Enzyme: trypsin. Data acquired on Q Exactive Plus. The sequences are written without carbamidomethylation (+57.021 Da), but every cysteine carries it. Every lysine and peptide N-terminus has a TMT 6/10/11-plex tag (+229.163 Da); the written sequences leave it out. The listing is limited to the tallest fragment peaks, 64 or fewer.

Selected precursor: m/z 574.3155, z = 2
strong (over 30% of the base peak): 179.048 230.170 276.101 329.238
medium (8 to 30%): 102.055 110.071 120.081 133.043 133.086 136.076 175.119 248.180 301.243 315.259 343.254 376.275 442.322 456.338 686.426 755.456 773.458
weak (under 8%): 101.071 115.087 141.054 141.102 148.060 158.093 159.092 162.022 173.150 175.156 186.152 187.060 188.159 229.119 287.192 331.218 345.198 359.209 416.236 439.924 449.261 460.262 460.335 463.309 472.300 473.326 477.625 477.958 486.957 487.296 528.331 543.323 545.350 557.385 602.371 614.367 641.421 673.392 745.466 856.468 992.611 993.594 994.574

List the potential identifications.
ILTESVPC
Assignment confidence: 0.99

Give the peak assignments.
102.055 = E immonium; 133.043 = C(cam) immonium; 179.048 = y1+; 230.170 = intact tag; 276.101 = y2+; 315.259 = a1+; 343.254 = b1+; 456.338 = b2+; 557.385 = b3+; 686.426 = b4+; 745.466 = a5+; 755.456 = b5-H2O+; 773.458 = b5+